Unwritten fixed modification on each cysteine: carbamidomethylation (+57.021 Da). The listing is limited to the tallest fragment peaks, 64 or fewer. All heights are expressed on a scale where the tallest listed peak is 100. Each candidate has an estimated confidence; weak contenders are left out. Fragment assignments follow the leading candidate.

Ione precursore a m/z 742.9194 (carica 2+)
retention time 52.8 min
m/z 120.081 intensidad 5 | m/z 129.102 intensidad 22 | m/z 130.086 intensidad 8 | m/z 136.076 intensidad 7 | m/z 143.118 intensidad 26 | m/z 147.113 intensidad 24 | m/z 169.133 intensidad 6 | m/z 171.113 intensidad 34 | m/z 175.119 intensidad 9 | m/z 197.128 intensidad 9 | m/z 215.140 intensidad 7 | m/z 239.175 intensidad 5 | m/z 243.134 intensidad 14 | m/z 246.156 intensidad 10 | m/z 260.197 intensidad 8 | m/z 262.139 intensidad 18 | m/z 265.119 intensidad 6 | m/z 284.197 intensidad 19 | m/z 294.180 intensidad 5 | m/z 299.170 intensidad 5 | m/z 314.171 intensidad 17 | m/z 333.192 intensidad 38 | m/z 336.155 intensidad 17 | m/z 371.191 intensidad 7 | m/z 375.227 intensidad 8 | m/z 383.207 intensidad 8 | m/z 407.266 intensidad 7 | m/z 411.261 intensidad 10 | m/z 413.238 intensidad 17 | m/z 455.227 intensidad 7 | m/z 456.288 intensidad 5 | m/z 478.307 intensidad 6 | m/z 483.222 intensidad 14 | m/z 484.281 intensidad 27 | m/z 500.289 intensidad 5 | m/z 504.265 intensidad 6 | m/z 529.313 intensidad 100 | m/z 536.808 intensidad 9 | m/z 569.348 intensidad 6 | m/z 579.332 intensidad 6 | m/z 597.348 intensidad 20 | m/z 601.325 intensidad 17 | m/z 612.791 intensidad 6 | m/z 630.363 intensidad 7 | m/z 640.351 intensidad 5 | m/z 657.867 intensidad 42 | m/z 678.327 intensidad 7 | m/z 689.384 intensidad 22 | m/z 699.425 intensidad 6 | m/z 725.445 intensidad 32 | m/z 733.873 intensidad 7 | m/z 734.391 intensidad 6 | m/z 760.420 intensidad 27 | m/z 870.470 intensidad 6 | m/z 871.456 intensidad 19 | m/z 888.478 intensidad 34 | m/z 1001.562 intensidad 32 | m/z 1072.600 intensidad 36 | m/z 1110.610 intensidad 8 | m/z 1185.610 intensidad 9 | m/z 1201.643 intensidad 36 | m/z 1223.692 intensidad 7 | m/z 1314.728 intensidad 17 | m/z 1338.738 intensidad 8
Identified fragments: 129.102 [y1-H2O]; 130.086 [y1-NH3]; 143.118 [a2]; 147.113 [y1]; 171.113 [b2]; 215.140 [int. IE-CO]; 243.134 [int. IE]; 262.139 [y2]; 284.197 [b3]; 314.171 [int. IEA]; 375.227 [y3]; 413.238 [b4]; 484.281 [b5]; 504.265 [y4]; 536.808 [y10++]; 601.325 [y11++]; 657.867 [y12++]; 689.384 [y6]; 760.420 [y7]; 870.470 [y8-H2O]; 871.456 [y8-NH3]; 888.478 [y8]; 1001.562 [y9]; 1072.600 [y10]; 1110.610 [b11]; 1201.643 [y11]; 1223.692 [b12]; 1314.728 [y12]
Proposed sequence: AVIEAIQAGKEIDK (confidence 99%)
Elemental formula: C65H113N17O22; Monoisotopic mass: 1483.8246 Da; Explained intensity: 57%; Cleavages seen: 11 of 13; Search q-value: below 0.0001; Precursor neutral mass: 1483.824 Da

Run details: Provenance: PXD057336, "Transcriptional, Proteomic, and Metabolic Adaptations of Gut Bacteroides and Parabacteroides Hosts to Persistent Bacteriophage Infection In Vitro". Digestion protease: trypsin. MS instrument: Orbitrap Exploris 480 | fragmentation: HCD.